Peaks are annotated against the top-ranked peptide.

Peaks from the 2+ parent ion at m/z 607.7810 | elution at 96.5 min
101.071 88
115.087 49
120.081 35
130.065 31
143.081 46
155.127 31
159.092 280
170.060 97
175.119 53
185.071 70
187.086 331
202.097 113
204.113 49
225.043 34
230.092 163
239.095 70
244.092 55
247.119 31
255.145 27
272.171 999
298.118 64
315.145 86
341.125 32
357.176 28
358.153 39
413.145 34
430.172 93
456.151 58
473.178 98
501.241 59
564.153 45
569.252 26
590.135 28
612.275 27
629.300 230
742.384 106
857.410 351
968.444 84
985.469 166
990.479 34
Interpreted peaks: 175.119 y1, 272.171 y2, 501.241 y4, 629.300 y5, 742.384 y6, 857.410 y7, 985.469 y8, 230.092 b1, 358.153 b2, 473.178 b3, 255.145 y2-NH3, 612.275 y5-NH3, 968.444 y8-NH3, 341.125 b2-NH3, 456.151 b3-NH3, 202.097 a1, 244.092 int. QD, 357.176 int. QDI, 101.071 immonium Q, 159.092 immonium W
Suggested sequence: (+43.01)-WQDIQNDPR [high, 99%]
Mods: carbamylation on the N-terminus | Mass error: -0.1 ppm | Share of listed intensity explained: 70% | Bonds covered: 7 of 8

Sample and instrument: The biological material was derived from Homo sapiens. The sample: material: cells; strain: 143B.TK- and its rho0 derivative (mixed); method: SILAC labelling, Q Exactive; silac mix: rho0 cells versus parental 143B.TK- cells. Protease: trypsin. The method of fragmentation was HCD.